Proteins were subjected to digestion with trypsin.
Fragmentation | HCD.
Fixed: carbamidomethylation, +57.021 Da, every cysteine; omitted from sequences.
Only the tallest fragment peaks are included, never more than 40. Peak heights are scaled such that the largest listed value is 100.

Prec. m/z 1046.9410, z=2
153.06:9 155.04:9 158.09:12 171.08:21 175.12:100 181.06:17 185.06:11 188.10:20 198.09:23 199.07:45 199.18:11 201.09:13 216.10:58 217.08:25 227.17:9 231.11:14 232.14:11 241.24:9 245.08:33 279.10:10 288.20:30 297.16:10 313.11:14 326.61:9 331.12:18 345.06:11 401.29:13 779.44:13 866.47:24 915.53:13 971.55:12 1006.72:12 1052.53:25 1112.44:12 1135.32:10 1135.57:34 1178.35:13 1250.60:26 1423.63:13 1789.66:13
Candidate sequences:
#1 NTDEFGDDM[Oxidation]GESSGAYIIR 90%
Modified residues: oxidation on M9
Precursor mass error: -0.8 ppm
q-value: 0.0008
Measured neutral mass: 2091.867 Da
Peak labels: y(1)-NH3+ (158.09) | y(1)+ (175.12) | a(2)+ (188.10) | b(2)-H2O+ (198.09) | b(2)-NH3+ (199.07) | internal-II-CO (199.18) | b(2)+ (216.10) | internal-TD (217.08) | internal-II (227.17) | internal-DE (245.08) | y(2)+ (288.20) | b(3)-H2O+ (313.11) | b(3)+ (331.12) | y(3)+ (401.29) | y(7)+ (779.44) | y(8)+ (866.47) | y(10)+ (1052.53) | y(11)-CH4SO+ (1135.57) | y(12)-CH4SO+ (1250.60)